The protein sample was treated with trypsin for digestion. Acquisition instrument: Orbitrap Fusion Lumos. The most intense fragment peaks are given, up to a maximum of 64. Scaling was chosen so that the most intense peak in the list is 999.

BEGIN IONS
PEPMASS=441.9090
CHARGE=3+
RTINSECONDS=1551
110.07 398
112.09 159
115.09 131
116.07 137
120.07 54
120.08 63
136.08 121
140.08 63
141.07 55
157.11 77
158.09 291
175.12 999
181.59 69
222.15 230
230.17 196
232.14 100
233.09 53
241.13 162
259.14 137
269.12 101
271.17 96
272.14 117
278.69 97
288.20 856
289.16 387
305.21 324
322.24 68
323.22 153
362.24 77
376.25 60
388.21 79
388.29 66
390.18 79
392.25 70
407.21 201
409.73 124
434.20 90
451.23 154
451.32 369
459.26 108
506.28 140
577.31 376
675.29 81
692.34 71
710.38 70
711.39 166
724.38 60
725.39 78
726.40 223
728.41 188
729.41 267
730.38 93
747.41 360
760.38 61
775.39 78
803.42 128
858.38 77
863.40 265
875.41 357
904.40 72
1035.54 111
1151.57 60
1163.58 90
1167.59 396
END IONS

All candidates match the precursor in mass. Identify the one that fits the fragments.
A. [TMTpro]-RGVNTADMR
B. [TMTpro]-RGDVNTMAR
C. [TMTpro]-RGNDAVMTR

[TMTpro]-RGNDAVMTR, listed as C. The matched b and y ions number 2 for A, 2 for B and 10 for C.

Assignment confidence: firm
What each peak is: y(1)+ at 175.12; y(3)+ at 407.21; y(4)+ at 506.28; y(5)+ at 577.31; y(5)++ at 289.16; y(6)+ at 692.34; y(8)+ at 863.40; b(4)+ at 747.41; b(5)++ at 409.73; b(6)++ at 459.26; y(1)-H2O+ at 157.11; y(1)-NH3+ at 158.09; y(2)-NH3+ at 259.14; y(3)-NH3+ at 390.18; b(4)-NH3+ at 730.38; immonium R-NH3 at 112.09; cleaved tag at 305.21